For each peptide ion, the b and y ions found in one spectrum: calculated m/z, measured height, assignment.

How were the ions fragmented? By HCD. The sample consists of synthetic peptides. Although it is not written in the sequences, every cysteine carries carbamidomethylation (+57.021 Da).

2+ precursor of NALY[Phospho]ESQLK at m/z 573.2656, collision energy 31
847.360:100.0 (y6)
960.444:67.0 (y7)
480.726:44.0 (y7++)
186.087:41.0 (b2)
147.113:40.0 (y1)
604.330:26.0 (y5)
299.171:25.0 (b3)
260.197:19.0 (y2)
475.287:19.0 (y4)
516.244:13.0 (y8++)
388.255:8.0 (y3)

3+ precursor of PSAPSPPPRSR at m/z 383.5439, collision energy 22
526.286:100.0 (y10++)
447.251:87.0 (y8++)
482.770:59.0 (y9++)
185.092:13.0 (b2)
355.209:12.0 (y6++)
256.129:11.0 (b3)
398.725:4.0 (y7++)
612.358:1.0 (y5)
709.410:1.0 (y6)

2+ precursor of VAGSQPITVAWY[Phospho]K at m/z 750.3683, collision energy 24
1057.512:100.0 (y8)
443.225:20.0 (b5)
847.375:18.0 (y6)
647.259:17.0 (y4)
665.316:9.0 (y11++)
700.834:9.0 (y12++)
147.113:8.0 (y1)
390.142:8.0 (y2)
576.222:8.0 (y3)
1329.624:8.0 (y11)
228.134:4.0 (b3)
315.166:4.0 (b4)
746.327:4.0 (y5)
171.113:3.0 (b2)
593.289:3.0 (y9++)
529.260:2.0 (y8++)

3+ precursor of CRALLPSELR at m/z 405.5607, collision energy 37
501.260:100.0 (b4)
601.330:73.0 (y5)
504.278:66.0 (y4)
175.119:61.0 (y1)
288.203:54.0 (y2)
388.176:54.0 (b3)
317.139:26.0 (b2)
614.344:21.0 (b5)
301.169:15.0 (y5++)
417.246:10.0 (y3)
194.592:3.0 (b3++)
159.073:2.0 (b2++)

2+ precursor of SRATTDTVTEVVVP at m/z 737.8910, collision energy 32
1062.506:100.0 (b10)
1161.575:64.3 (b11)
1260.643:50.0 (b12)
116.071:49.0 (y1)
531.757:45.9 (b10++)
832.416:34.7 (b8)
215.139:29.6 (y2)
581.291:27.5 (b11++)
467.235:20.4 (b9++)
1359.711:18.4 (b13)
733.348:14.3 (b7)
632.300:13.3 (b6)
416.712:11.2 (b8++)
933.464:11.2 (b9)
630.825:3.1 (b12++)
367.177:2.0 (b7++)
517.273:2.0 (b5)

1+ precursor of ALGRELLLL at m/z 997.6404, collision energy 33
866.546:100.0 (b8)
753.462:74.2 (b7)
398.251:64.5 (b4)
527.294:45.2 (b5)
640.378:32.3 (b6)
813.519:25.8 (y7)
185.128:19.4 (b2)
756.498:9.7 (y6)
242.150:6.5 (b3)
245.186:6.5 (y2)

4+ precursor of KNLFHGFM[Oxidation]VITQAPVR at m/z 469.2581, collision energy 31
371.240:100.0 (y3)
496.245:97.0 (b8++)
545.779:65.0 (b9++)
671.383:60.0 (y6)
442.277:59.0 (y4)
570.336:38.0 (y5)
422.727:27.0 (b7++)
175.119:24.0 (y1)
186.124:21.0 (y3++)
602.321:14.0 (b10++)
274.187:10.0 (y2)
435.566:9.0 (b11+++)
640.357:7.0 (b5)
652.845:6.0 (b11++)
331.165:5.0 (b8+++)
589.324:5.0 (y10++)
991.482:5.0 (b8)
349.193:4.0 (b6++)
503.298:4.0 (b4)
221.642:3.0 (y4++)
697.378:3.0 (b6)
844.446:3.0 (b7)
1090.550:3.0 (b9)
320.682:2.0 (b5++)
336.195:2.0 (y6++)
356.229:2.0 (b3)
716.874:2.0 (b12++)
784.468:2.0 (y7)

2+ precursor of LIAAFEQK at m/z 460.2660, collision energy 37
693.357:100.0 (y6)
275.171:60.0 (y2)
227.175:53.0 (b2)
551.282:46.0 (y4)
622.320:33.0 (y5)
404.214:25.0 (y3)
147.113:19.0 (y1)
298.213:10.0 (b3)
806.441:10.0 (y7)

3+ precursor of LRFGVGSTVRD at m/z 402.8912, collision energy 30
474.282:100.0 (b4)
389.214:55.0 (y3)
490.262:52.0 (y4)
634.315:52.0 (y6)
630.372:30.0 (b6)
573.351:28.0 (b5)
577.294:23.0 (y5)
270.192:17.0 (b2)
290.146:16.0 (y2)
134.045:8.0 (y1)
367.196:7.0 (y7++)
717.404:6.0 (b7)
237.645:4.0 (b4++)
289.151:4.0 (y5++)
245.635:3.0 (y4++)
417.261:3.0 (b3)
547.291:3.0 (y10++)

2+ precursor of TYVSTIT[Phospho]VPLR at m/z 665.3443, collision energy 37
265.118:100.0 (b2)
385.256:65.0 (y3)
175.119:23.0 (y1)
484.324:20.0 (y4)
665.350:20.0 (b6)
364.187:11.0 (b3)
966.502:6.0 (y8)
451.219:5.0 (b4)
1065.570:5.0 (y9)

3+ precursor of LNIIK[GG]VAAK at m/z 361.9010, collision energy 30
228.134:100.0 (b2)
289.187:54.0 (y3)
388.255:54.0 (y4)
630.393:43.0 (y5)
147.113:39.0 (y1)
743.477:39.0 (y6)
218.150:37.0 (y2)
341.218:29.0 (b3)
372.242:10.0 (y6++)
856.561:4.0 (y7)
428.784:3.0 (y7++)
696.440:3.0 (b5)
145.097:2.0 (y3++)

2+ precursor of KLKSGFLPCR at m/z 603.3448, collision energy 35
836.408:100.0 (y7)
964.503:47.5 (y8)
749.376:35.9 (y6)
482.755:32.1 (y8++)
432.202:25.6 (y3)
1077.587:25.6 (y9)
175.119:23.1 (y1)
242.186:19.2 (b2)
545.286:10.3 (y4)
692.355:7.7 (y5)
370.281:6.4 (b3)
539.297:6.4 (y9++)
774.487:5.1 (b7)
335.150:1.3 (y2)

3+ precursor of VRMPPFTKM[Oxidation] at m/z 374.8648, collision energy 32
387.217:100.0 (b3)
256.177:63.0 (b2)
294.148:21.0 (y2)
395.196:21.0 (y3)
194.112:17.0 (b3++)
166.053:15.0 (y1)
542.264:12.0 (y4)
639.317:11.0 (y5)
484.270:5.0 (b4)
242.639:4.0 (b4++)
320.162:2.0 (y5++)
479.271:1.0 (b8++)

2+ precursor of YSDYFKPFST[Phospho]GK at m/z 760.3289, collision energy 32
366.130:100.0 (b3)
716.302:52.0 (y6)
251.103:46.0 (b2)
204.134:30.0 (y2)
1048.477:27.0 (b8)
529.193:19.0 (b4)
676.261:18.0 (b5)
147.113:16.0 (y1)
991.465:13.0 (y8)
844.396:12.0 (y7)
804.356:9.0 (b6)
678.797:7.0 (y11++)
901.409:7.0 (b7)
1135.510:7.0 (b9)
635.281:6.0 (y10++)
1269.555:4.0 (y10)
472.180:3.0 (y4)